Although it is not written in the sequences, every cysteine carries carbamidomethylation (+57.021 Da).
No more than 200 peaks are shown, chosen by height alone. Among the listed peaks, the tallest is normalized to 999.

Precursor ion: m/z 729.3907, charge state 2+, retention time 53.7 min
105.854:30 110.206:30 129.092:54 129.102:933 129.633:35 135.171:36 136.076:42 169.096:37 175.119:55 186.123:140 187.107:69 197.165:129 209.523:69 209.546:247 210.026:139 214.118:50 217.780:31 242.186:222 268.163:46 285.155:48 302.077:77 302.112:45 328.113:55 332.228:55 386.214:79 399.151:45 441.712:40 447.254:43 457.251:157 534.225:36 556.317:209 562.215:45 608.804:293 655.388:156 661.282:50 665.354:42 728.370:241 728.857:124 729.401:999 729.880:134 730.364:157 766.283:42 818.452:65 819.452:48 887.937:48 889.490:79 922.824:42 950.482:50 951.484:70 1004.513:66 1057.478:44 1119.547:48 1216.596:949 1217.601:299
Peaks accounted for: y1+ +R (175.119); y3+ +PN (386.214); y4+ +A (457.251); y5+ +V (556.317); y6+ +V (655.388); y7+ +Y (818.452); y8+ +A (889.490); y9+ +D (1004.513); y10+ +D (1119.547); y11+ +P (1216.596); y11++ (608.804); b2+ +KI (242.186); internal-AP (169.096); internal-PDD (328.113); internal-PDDA (399.151); internal-PDDAY (562.215); internal-PDDAYV (661.282); immonium Y (136.076); y7+ isotope (819.452); y11+ isotope (1217.601)
Rank 1: KIPDDAYVVAPNR
Conf.: very high
Close rivals: none
Mods: none | Formula: C65H104N18O20 | Theoretical neutral mass: 1456.7674 Da | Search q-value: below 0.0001 | Protein's organism: Liquorilactobacillus hordei | Precursor neutral mass: 1456.767 Da | Residues whose order the peaks leave open: K1-I2, P11-N12

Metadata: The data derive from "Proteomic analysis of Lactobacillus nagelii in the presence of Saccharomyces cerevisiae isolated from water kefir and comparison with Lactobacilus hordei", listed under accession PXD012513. Recorded for this sample: organism: Liquorilactobacillus hordei; strain: TMW 1.1822; material: whole culture cells; treatment: none (single culture); time: 10 hour; medium: water kefir medium. Digest: trypsin. Note that the data were acquired on Q Exactive HF with HCD fragmentation.